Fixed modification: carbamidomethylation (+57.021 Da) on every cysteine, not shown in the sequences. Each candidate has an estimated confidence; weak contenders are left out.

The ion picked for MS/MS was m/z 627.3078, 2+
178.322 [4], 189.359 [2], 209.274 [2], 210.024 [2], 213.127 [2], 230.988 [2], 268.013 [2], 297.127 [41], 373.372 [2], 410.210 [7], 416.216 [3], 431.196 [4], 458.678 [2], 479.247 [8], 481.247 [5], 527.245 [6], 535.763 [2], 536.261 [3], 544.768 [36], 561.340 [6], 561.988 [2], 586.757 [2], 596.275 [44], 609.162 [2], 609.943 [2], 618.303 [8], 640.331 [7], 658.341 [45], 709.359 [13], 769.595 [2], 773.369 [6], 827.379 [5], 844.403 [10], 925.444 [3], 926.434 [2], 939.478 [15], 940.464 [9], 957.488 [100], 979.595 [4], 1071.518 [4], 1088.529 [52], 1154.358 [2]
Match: NTLSEIDAIMF
Confidence: very strong
Mods: none; Monoisotopic mass: 1252.6009 Da; Error: +0.1 ppm; Bond coverage: 7 of 10; Observed mass: 1252.601 Da; Stretches of unproven order: N1-S4
Matched peaks: 297.127: y2; 410.210: y3; 416.216: b4; 431.196: int(DAIM); 481.247: y4; 527.245: b5-H2O; 596.275: y5; 618.303: p-H2O^2; 640.331: b6-H2O; 658.341: b6; 709.359: y6; 773.369: b7; 827.379: b8-NH3; 844.403: b8; 939.478: b9-H2O; 940.464: b9-NH3; 957.488: b9; 1088.529: b10

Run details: The sample material stems from Staphylococcus aureus. Sample details: strain: USA300 JE2; material: cells; medium: tryptic soy agar with 100 mM MgCl2; time: 24 h growth; extract: streptavidin enrichment of probe-labelled proteins. The digest was prepared with trypsin. MS2 spectra: CID, acquired on LTQ Orbitrap.